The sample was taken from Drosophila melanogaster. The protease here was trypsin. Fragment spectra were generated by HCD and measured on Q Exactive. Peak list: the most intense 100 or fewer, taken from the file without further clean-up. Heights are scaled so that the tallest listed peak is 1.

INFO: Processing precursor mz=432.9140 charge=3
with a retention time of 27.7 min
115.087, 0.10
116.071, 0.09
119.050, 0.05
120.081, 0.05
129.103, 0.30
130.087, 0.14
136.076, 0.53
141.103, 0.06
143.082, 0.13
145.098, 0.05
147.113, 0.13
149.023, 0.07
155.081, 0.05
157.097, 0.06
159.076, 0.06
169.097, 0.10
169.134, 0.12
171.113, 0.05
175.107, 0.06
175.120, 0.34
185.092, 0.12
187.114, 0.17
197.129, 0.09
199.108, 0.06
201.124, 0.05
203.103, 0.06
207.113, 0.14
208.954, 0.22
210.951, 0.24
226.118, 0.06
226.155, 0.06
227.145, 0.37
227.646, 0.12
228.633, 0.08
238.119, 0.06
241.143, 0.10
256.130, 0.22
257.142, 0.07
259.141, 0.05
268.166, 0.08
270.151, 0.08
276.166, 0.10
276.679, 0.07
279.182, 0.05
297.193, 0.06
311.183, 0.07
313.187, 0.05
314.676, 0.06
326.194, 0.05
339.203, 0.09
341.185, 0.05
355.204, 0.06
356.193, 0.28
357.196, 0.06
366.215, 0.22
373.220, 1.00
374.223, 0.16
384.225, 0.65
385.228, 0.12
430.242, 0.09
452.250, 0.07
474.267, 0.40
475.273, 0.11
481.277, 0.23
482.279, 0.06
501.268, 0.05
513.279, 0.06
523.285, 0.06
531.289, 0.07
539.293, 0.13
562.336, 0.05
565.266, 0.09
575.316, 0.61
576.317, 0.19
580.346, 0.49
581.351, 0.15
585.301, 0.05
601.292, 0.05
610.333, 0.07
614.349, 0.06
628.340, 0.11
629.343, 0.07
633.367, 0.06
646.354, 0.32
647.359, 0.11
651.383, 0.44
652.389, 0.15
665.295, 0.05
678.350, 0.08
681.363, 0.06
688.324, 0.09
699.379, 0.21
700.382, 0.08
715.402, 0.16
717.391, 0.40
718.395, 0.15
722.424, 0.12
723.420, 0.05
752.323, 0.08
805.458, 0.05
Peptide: KPASPVAATTPTR (almost certain)
Modifications: none | Formula: C56H97N17O18 | Calculated monoisotopic mass: 1295.7197 Da | Taxon: Drosophila melanogaster | Order taken from the database: K1-P2
Peak assignments: 115.087 -> AA-CO internal | 141.103 -> PA-CO internal | 143.082 -> AA internal | 157.097 -> SP-CO internal | 159.076 -> AS internal | 169.097 -> PA internal | 169.134 -> PV-CO internal | 171.113 -> VA internal | 175.107 -> TT-CO internal | 175.120 -> y_1 | 185.092 -> SP internal | 187.114 -> y_3^2 | 197.129 -> PV internal | 199.108 -> TP internal | 203.103 -> TT internal | 226.155 -> b_2 | 228.633 -> y_4-H2O^2 | 238.119 -> PAS-H2O internal | 241.143 -> b_5^2 | 256.130 -> PAS internal | 259.141 -> y_2-NH3 | 268.166 -> PVA internal | 276.166 -> y_2 | 279.182 -> b_3-H2O | 297.193 -> b_3 | 314.676 -> y_6-H2O^2 | 326.194 -> b_7^2 | 339.203 -> PVAA internal | 356.193 -> y_3-NH3 | 357.196 -> y_3-NH3 iso1 | 366.215 -> b_4-H2O | 373.220 -> y_3 | 374.223 -> y_3 iso1 | 384.225 -> b_4 | 385.228 -> b_4 iso1 | 452.250 -> PASPV internal | 474.267 -> y_4 | 475.273 -> y_4 iso1 | 481.277 -> b_5 | 482.279 -> b_5 iso1 | 523.285 -> PASPVA internal | 562.336 -> b_6-H2O | 575.316 -> y_5 | 576.317 -> y_5 iso1 | 580.346 -> b_6 | 581.351 -> b_6 iso1 | 628.340 -> y_6-H2O | 629.343 -> y_6-H2O iso1 | 633.367 -> b_7-H2O | 646.354 -> y_6 | 647.359 -> y_6 iso1 | 651.383 -> b_7 | 652.389 -> b_7 iso1 | 699.379 -> y_7-H2O | 700.382 -> y_7-H2O iso1 | 717.391 -> y_7 | 718.395 -> y_7 iso1 | 722.424 -> b_8 | 723.420 -> b_8 iso1 | 805.458 -> b_9-H2O